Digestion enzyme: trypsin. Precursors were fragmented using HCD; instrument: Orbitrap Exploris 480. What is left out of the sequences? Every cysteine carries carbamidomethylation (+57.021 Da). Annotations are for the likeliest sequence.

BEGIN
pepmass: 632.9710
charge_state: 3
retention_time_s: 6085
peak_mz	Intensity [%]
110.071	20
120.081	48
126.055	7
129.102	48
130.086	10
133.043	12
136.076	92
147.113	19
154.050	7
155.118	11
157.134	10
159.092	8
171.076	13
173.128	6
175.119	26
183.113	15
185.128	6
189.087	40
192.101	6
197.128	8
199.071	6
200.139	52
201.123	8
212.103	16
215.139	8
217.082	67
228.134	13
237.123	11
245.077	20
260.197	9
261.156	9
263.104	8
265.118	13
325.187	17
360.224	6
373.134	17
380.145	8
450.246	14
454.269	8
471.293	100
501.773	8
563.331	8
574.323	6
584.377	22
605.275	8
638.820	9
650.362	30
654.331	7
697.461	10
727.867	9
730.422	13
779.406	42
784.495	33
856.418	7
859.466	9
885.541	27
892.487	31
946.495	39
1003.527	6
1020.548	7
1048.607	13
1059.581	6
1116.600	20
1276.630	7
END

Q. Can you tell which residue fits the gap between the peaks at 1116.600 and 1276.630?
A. A difference of 160.030 is observed; it matches cysteine (C) with carbamidomethylation, residue mass 160.031.

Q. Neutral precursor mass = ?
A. 1895.891 Da [(m/z − 1.00728) × 3].

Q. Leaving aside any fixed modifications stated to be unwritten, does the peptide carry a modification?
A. Negative.

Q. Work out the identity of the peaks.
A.
a2: 200.139
F immonium: 120.081
y8: 946.495
y1: 175.119
y10: 1116.600
y6: 730.422
b2: 228.134
C(cam) immonium: 133.043
y7: 859.466
y11++: 638.820
y11: 1276.630
y9: 1059.581

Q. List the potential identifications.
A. NLFDMCGISEAQLKDR
Conf.: 99%

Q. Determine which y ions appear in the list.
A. y1, y6, y7, y8, y9, y10 and y11.